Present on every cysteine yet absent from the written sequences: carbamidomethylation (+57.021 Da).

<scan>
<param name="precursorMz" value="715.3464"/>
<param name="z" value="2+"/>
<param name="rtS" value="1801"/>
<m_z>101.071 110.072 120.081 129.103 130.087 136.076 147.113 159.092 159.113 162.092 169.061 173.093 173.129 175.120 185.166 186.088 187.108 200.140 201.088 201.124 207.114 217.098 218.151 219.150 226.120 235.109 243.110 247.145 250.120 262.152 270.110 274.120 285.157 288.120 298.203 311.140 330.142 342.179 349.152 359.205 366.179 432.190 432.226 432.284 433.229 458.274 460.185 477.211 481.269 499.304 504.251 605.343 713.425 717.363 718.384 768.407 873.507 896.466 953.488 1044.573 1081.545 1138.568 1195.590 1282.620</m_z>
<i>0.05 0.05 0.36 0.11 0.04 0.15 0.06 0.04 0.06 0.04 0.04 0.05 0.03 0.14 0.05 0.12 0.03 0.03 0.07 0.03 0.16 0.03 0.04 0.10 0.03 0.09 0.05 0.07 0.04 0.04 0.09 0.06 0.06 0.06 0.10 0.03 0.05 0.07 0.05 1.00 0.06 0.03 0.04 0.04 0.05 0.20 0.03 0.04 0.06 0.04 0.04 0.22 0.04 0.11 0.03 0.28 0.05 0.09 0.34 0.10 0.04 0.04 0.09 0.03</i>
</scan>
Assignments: {"imm Q": 101.07, "imm F": 120.08, "imm Y": 136.08, "y1+": 175.12, "internal GQ": 186.09, "a2+": 207.11, "b2-H2O+": 217.10, "internal FV-CO": 219.15, "b2+": 235.11, "internal GGQ": 243.11, "internal FV": 247.15, "y2+": 262.15, "b3-H2O+": 274.12, "internal YF": 311.14, "internal SGGQ": 330.14, "y3-NH3+": 342.18, "b4+": 349.15, "y3+": 359.21, "y4+": 458.27, "b5-NH3+": 460.19, "b5+": 477.21, "y5+": 605.34, "y6+": 768.41, "y7+": 896.47, "y8+": 953.49, "y9+": 1081.55, "y10+": 1138.57, "y11+": 1195.59, "y12+": 1282.62}
Rank 1: FSGGQGQYFVPSR (confidence 0.99)
Mods: none
Elemental formula: C65H92N18O19
Mass error: -0.3 ppm
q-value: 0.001
Neutral mass: 1428.678 Da
Peptide ends: one end was not made by the enzyme

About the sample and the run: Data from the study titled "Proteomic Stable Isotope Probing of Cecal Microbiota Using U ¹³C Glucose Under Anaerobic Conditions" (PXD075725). Sample conditions: organism: mouse cecal microbiota; treatment: 100% U-13C glucose labelling; medium: deoxygenated M9 medium with 0.3 g/L sodium thioglycolate; setting: anaerobic incubation. Enzyme used for proteolysis: trypsin. Precursors were fragmented using HCD; instrument: Orbitrap Fusion Lumos.